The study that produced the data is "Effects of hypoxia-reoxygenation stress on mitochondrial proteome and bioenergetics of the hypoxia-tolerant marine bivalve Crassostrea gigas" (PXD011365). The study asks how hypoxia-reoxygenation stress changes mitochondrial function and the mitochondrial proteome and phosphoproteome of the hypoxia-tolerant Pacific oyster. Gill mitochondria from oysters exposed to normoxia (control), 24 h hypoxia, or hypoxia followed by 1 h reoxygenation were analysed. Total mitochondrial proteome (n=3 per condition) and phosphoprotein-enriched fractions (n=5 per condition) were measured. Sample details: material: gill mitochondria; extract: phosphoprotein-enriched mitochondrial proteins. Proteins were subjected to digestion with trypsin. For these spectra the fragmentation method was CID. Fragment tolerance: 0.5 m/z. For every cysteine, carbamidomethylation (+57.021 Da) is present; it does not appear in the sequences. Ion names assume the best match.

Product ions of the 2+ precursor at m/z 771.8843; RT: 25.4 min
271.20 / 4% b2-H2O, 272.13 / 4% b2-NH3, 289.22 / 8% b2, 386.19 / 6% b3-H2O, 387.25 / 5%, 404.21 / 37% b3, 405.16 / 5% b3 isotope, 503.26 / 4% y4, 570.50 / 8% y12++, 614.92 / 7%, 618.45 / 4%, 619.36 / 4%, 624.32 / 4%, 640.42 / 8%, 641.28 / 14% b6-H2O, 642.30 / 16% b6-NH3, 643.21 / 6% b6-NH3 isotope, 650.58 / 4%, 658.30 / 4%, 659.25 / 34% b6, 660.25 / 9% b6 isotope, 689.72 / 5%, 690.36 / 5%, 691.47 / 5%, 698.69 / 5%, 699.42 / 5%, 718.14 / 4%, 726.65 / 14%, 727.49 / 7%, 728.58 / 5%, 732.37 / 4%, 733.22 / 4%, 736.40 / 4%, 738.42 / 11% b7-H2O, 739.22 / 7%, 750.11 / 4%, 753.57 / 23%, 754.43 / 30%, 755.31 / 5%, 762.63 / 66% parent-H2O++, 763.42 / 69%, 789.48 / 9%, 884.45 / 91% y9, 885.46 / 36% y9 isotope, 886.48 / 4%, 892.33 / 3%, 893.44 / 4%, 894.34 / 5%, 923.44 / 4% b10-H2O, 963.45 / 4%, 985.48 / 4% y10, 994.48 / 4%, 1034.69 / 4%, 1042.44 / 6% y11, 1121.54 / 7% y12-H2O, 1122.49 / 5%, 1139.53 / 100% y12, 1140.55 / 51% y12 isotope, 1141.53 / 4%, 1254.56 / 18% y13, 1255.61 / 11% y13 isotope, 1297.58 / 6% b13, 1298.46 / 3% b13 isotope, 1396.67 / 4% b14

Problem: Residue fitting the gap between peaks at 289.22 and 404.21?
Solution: The step is 114.99; aspartate (D) has residue mass 115.03 and matches it.

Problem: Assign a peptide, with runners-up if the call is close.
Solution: CKDPGTPGGAVQEVK (almost certain)

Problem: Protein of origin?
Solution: Sushi, von Willebrand factor type A, EGF and pentraxin domain-containing protein 1 (A0A8W8JQB4), residues 1107 to 1121.

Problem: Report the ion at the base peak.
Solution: m/z 1139.53 = y12; the last 12 residues (PGTPGGAVQEVK), charge 1+.

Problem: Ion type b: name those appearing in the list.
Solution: b2, b3, b6, b13 and b14.

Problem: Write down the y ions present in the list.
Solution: y4, y9, y10, y11, y12 and y13.